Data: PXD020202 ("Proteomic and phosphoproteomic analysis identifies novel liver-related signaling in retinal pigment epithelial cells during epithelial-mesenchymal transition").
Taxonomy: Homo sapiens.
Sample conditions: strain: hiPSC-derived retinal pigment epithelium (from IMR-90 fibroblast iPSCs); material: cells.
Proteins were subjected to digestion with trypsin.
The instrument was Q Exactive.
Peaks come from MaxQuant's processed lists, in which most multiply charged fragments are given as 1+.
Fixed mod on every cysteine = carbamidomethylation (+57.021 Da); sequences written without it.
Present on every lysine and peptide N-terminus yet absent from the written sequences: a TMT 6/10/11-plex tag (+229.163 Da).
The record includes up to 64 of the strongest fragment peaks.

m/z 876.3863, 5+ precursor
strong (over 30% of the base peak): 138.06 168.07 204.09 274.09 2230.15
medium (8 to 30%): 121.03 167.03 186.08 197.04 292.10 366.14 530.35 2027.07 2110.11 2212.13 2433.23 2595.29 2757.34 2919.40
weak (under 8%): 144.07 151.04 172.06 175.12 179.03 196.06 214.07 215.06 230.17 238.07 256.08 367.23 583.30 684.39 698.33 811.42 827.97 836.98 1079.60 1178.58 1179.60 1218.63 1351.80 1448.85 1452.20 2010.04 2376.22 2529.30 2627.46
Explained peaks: 138.06 HexNAc fragment oxonium, 144.07 HexNAc fragment oxonium, 168.07 HexNAc-2H2O oxonium, 175.12 y1, 186.08 HexNAc-H2O oxonium, 204.09 HexNAc oxonium, 230.17 cleaved tag, 274.09 NeuAc-H2O oxonium, 292.10 NeuAc oxonium, 366.14 HexHexNAc oxonium, 367.23 b1, 583.30 b3, 698.33 b4, 811.42 b5, 2027.07 Y0, 2230.15 Y1, 2376.22 Y1+Fuc, 2433.23 Y2, 2595.29 Y3, 2757.34 Y4, 2919.40 Y5
Putative IDs: {"HTDDLTSLN[Glycan:HexNAc4Hex5Fuc1NeuAc2]NTLANIR": "very likely"}
Modified residues: an N-glycan of composition HexNAc4Hex5Fuc1NeuAc2 on N9; Calculated mass: 4376.8950 Da; Mass error: +0.0 ppm; Intensity explained: 78%; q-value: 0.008; Protein match: Collectin-12 (COLEC12, Q5KU26)